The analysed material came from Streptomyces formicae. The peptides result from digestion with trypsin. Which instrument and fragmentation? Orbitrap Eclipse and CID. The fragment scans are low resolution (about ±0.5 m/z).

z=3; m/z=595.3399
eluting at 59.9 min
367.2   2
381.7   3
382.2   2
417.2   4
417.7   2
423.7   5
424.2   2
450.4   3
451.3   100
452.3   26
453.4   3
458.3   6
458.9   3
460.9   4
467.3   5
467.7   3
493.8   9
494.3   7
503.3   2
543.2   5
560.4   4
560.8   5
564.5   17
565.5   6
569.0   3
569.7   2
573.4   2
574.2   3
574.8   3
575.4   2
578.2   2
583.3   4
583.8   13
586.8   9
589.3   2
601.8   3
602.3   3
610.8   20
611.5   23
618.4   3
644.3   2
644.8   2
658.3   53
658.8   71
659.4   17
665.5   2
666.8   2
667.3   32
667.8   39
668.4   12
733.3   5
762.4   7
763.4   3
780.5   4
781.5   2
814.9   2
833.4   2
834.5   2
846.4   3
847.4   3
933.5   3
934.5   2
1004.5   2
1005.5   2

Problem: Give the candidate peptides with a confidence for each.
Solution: (+304.21)-NAQDLSADTIK(+304.21) (99%)

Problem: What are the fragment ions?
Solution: 451.3 y1, 452.3 y1 isotope, 493.8 b7-H2O^2, 564.5 y2, 565.5 y2 isotope, 583.8 y8^2, 610.8 b9^2, 618.4 b3, 658.3 b10-H2O^2, 667.8 b10^2, 733.3 b4, 762.4 y4-H2O, 780.5 y4, 781.5 y4 isotope, 846.4 b5, 933.5 b6

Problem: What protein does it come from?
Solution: DNA polymerase III subunit delta (KY5_2680c, A0A291Q824), residues 77 to 87.

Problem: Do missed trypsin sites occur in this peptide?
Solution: Zero.

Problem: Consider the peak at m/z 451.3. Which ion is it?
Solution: That peak, m/z 451.3, is y1: the last residue (K), charge 1+.

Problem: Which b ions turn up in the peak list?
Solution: b3, b4, b5, b6, b9 and b10.